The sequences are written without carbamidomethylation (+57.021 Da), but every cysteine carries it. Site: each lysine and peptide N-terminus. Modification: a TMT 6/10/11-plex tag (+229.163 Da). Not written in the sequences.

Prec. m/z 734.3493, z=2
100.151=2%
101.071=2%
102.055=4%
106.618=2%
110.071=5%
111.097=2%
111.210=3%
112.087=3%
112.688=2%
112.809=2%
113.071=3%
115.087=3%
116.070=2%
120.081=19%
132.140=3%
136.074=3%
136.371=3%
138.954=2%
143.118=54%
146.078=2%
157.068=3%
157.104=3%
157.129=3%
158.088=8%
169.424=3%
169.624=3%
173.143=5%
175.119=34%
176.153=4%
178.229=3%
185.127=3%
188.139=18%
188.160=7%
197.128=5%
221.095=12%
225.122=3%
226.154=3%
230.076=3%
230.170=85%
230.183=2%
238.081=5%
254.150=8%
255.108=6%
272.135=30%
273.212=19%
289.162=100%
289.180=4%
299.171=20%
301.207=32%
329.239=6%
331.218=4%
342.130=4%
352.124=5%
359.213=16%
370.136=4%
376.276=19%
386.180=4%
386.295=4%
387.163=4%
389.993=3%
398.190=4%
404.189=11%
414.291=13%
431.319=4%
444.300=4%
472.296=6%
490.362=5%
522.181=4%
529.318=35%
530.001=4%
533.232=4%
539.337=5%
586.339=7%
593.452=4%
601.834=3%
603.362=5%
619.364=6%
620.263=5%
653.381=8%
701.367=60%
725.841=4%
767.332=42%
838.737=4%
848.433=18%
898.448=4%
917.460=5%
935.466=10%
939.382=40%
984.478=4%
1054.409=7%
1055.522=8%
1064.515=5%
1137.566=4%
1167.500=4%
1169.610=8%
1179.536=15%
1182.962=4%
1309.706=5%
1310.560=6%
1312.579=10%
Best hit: ALDGDFSEDNR
Estimated probability: 99%
Theoretical neutral mass: 1466.6840 Da
Error: +0.0 ppm
Cleavages seen: 10 of 10
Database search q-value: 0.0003
Precursor neutral mass: 1466.684 Da
Fragment ions: y1+ (175.119); y2+ (289.162); y3+ (404.189); y4+ (533.232); y5+ (620.263); y6+ (767.332); y8+ (939.382); y9+ (1054.409); y10+ (1167.500); b1+ (301.207); b2+ (414.291); b3+ (529.318); b4+ (586.339); b5+ (701.367); b6+ (848.433); b7+ (935.466); b8+ (1064.515); b9+ (1179.536); y2-NH3+ (272.135); y3-H2O+ (386.180); y3-NH3+ (387.163); b7-H2O+ (917.460); a1+ (273.212); a2+ (386.295); p-NH3++ (725.841); internal DN (230.076); immonium E (102.055); immonium R-NH3 (112.087); immonium F (120.081); intact tag (230.170)

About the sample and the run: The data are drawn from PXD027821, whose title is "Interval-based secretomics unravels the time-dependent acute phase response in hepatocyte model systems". Source species: Homo sapiens. The sample: material: secretome (cell culture supernatant). The protease here was trypsin. Spectrometer: Q Exactive.